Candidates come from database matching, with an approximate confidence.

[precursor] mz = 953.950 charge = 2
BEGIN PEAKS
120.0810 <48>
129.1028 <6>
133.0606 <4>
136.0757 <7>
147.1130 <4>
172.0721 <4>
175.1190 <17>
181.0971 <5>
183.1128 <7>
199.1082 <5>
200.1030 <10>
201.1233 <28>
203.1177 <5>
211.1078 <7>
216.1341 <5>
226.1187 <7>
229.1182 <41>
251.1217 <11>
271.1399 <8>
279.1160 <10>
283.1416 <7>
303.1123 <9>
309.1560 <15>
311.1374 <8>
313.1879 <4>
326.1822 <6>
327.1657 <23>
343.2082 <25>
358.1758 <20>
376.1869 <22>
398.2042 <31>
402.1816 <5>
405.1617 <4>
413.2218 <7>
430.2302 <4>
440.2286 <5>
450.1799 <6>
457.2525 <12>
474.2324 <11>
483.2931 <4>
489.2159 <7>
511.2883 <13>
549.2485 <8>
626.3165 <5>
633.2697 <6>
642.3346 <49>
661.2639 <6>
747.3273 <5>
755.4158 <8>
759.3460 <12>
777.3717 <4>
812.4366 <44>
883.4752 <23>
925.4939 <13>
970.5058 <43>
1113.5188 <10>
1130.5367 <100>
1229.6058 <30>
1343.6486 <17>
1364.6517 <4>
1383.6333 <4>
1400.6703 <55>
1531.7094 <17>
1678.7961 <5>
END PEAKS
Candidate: EVFMGNVC[Carbamidomethyl]SAGLGQNPAR
P(correct): 99%
Alternative assignments: n/a
Elemental formula: C79H127N25O26S2
Matched intensity: 75%
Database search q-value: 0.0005
Peak assignments:
120.08,imm F
172.07,int GN
175.12,y1+
201.12,a2+
211.11,b2-H2O+
229.12,b2+
251.12,int FM-CO
271.14,int GNV
279.12,int FM
283.14,int NPA
303.11,int MGN
326.18,y3-NH3+
343.21,y3+
358.18,b3-H2O+
376.19,b3+
402.18,int MGNV
440.23,y4-NH3+
450.18,int FMGN
457.25,y4+
489.22,b4-H2O+
642.33,y6+
661.26,b6-NH3+
755.42,y7+
759.35,b7-H2O+
812.44,y8+
883.48,y9+
970.51,y10+
1113.52,y11-NH3+
1130.54,y11+
1229.61,y12+
1343.65,y13+
1383.63,y14-NH3+
1400.67,y14+
1531.71,y15+

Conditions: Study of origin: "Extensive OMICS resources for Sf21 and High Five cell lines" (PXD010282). The study covers Spodoptera frugiperda and Trichoplusia ni. For digestion, trypsin was used. Fragment m/z values are singly charged equivalents where a charge could be assigned, and as recorded otherwise.